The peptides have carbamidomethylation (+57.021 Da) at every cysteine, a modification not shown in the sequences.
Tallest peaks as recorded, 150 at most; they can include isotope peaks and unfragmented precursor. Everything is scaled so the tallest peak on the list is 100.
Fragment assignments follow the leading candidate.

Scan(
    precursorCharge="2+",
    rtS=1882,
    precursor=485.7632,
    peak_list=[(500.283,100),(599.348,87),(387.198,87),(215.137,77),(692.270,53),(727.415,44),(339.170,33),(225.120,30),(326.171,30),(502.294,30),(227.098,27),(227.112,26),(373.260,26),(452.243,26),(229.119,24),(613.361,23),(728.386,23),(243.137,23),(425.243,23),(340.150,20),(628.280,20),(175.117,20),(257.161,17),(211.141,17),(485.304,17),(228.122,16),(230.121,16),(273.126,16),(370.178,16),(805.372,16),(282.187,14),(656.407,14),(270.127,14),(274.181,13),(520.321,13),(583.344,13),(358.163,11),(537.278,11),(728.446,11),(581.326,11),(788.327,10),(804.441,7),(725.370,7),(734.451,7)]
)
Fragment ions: 175.12 -> y1 | 215.14 -> a2 | 225.12 -> b2-H2O | 243.14 -> b2 | 326.17 -> LPD internal | 340.15 -> b3-H2O | 358.16 -> b3 | 370.18 -> y3-NH3 | 387.20 -> y3 | 500.28 -> y4 | 613.36 -> y5 | 728.39 -> y6
What it could be:
#1 EIDILPDR [99%]
PTMs: none
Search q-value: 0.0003
Protein's organism: Mus musculus
Neutral mass: 969.512 Da
Stretches of unproven order: E1-I2, P6-D7

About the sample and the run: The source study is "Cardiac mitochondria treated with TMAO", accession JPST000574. The specimen is from Mus musculus. The sample: run type: fraction series; material: cardiac mitochondria; extract: SDS-PAGE in-gel tryptic digest. Digestion of the proteins employed trypsin. MS instrument: TripleTOF 5600.